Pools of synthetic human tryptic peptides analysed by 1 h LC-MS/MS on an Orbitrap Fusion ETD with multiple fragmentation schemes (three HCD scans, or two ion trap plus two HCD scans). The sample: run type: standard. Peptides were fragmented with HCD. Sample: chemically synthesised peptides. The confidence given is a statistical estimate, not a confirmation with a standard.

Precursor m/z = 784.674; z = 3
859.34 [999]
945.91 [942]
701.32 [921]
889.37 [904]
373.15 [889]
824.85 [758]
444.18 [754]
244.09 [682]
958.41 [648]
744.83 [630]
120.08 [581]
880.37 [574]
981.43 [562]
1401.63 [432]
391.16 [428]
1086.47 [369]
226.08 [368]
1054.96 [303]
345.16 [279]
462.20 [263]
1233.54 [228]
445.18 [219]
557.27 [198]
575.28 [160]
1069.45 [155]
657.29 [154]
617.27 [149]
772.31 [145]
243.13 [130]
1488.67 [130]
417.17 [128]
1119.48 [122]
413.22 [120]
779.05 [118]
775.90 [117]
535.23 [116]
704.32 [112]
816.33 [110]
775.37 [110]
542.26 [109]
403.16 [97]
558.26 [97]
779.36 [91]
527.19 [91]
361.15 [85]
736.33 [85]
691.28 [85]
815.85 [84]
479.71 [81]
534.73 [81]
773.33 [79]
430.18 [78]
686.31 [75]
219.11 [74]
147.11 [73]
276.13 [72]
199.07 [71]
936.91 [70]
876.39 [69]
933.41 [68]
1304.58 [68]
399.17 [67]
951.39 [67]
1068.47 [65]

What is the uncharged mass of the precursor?
The neutral mass is 2351.000 Da, from (m/z − 1.00728) × 3.

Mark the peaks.
immonium F	120.08
y1	147.11
internal FA	219.11
b2-H2O	226.08
internal LE	243.13
b2	244.09
internal FQ	276.13
b3-H2O	373.15
b3	391.16
y3	413.22
y7^2+	430.18
b4-H2O	444.18
b4	462.20
y8^2+	479.71
y9-H2O^2+	534.73
y4	542.26
b5-H2O	557.27
b5-NH3	558.26
b5	575.28
y10^2+	617.27
y5	657.29
b6-H2O	686.31
y12^2+	701.32
b6	704.32
y13^2+	744.83
y6	772.31
y14-H2O^2+	815.85
y14-NH3^2+	816.33
y14^2+	824.85
y7	859.34
y15-H2O^2+	880.37
y15^2+	889.37
y16-H2O^2+	936.91
y16^2+	945.91
b8	951.39
y8	958.41
y17^2+	981.43
y18^2+	1054.96
y9-H2O	1068.47
y9-NH3	1069.45
y9	1086.47
b10	1119.48
y10	1233.54
y11	1304.58
y12	1401.63
y13	1488.67

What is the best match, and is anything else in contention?
#1 ENFALEC(+57.02)SPAFQVSDDEHEK (prob. 99%)

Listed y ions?
y1, y3, y4, y5, y6, y7, y8, y9, y10, y11, y12, y13, y14, y15, y16, y17 and y18.

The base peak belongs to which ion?
m/z 859.34 = y7; the last 7 residues (SDDEHEK), charge 1+.

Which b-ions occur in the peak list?
b2, b3, b4, b5, b6, b8 and b10.